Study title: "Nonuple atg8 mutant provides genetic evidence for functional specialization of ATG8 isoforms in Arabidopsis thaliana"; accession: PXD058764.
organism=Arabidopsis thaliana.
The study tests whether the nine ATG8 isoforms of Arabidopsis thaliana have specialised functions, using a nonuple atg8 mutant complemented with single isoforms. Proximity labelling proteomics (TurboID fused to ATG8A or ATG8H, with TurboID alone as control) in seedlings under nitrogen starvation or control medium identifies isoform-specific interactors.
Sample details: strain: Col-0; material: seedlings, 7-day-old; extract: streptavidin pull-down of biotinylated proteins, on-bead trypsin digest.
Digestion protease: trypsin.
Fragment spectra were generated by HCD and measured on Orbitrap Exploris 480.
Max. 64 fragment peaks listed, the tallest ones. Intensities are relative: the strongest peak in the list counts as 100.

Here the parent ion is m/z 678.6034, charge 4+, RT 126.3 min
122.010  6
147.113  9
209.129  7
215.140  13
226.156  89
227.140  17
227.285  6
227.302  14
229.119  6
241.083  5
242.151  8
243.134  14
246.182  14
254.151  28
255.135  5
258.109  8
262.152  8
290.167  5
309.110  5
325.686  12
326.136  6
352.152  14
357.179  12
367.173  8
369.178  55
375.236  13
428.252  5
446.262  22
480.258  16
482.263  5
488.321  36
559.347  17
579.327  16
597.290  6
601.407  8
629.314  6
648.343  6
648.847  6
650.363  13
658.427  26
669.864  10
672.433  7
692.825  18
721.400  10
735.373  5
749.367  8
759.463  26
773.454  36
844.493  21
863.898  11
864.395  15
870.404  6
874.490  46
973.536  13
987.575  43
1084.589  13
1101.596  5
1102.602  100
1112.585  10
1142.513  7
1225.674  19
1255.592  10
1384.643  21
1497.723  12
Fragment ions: 262.152 -> y2, 375.236 -> y3, 488.321 -> y4, 601.407 -> y5, 658.427 -> y6, 773.454 -> y7, 844.493 -> y8, 973.536 -> y9, 1101.596 -> y10, 243.134 -> b2, 357.179 -> b3, 1255.592 -> b11, 1384.643 -> b12, 692.825 -> b12++, 1497.723 -> b13, 749.367 -> b13++, 215.140 -> a2
Best hit: IENVEGLTHFDEILQEADGIILSR
Confidence: 0.99
Lower-ranked matches: none
Chemical formula: C119H191N31O41; Calculated monoisotopic mass: 2710.3814 Da; Mass error: +1.1 ppm; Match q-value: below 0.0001